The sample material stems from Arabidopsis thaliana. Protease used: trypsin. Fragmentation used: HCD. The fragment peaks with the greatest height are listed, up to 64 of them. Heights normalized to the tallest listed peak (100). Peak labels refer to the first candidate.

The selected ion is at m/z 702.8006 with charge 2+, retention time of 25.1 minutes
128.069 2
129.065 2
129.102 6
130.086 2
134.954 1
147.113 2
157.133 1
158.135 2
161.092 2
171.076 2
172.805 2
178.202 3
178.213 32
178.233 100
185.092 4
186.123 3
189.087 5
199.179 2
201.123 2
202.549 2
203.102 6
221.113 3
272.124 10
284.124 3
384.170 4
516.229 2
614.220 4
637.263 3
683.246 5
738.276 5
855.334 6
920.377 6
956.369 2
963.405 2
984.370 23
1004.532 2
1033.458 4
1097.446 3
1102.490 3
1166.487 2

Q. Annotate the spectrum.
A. 221.11: y2, 384.17: b3, 614.22: b5, 855.33: b8, 984.37: b9, 1097.45: b10, 203.10: y2-H2O, 683.25: b6-H2O, 920.38: b9-CH4SO, 1033.46: b10-CH4SO, 1166.49: b11-H2O, 956.37: a9, 284.12: internal-PGE

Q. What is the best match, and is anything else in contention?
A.
1. M(ox)VHDDSPGEISTT	secure, 99%

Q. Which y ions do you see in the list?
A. y2.